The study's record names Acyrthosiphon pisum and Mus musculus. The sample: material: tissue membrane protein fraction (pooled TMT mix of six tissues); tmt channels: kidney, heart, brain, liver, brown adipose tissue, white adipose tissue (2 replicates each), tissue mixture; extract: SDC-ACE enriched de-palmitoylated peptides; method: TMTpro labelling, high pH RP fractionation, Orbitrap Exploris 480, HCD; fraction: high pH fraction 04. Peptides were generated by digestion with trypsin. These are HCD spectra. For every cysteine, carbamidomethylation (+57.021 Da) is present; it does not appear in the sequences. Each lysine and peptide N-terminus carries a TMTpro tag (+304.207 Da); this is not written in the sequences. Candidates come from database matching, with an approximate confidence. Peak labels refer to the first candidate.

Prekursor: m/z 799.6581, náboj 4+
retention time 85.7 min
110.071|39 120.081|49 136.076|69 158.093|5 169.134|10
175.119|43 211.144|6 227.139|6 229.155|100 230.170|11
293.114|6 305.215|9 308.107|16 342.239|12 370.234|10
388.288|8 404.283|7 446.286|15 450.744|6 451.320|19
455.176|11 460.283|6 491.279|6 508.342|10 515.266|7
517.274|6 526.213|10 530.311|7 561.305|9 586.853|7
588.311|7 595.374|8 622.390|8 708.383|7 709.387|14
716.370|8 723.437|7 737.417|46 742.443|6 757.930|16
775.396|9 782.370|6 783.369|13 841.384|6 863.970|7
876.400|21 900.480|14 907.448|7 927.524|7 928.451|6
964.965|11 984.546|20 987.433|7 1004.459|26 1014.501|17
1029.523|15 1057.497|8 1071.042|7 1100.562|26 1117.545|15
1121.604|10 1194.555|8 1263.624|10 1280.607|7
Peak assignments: 110.071 = imm H, 120.081 = imm F, 136.076 = imm Y, 158.093 = y1-17, 175.119 = y1, 305.215 = tag ion, 530.311 = b6^2, 586.853 = b7^2, 757.930 = b10^2, 841.384 = y13^2, 863.970 = b12^2, 928.451 = y7, 1057.497 = y8, 1194.555 = y9
Top candidate: REIENLILNDPDFQHEDYNFLTR
Posterior probability: 0.90
Modified residues: only the fixed ones; Elemental formula: C136[13C]7H216N36[15N]2O45; Calculated monoisotopic mass: 3194.5957 Da; Precursor mass error: +2.4 ppm; Matched intensity: 30%; Bond coverage: 8 of 22; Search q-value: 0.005; Residues whose order the peaks leave open: R1-L6, L8-D10, P11-D12, F13-Q14, D17-T22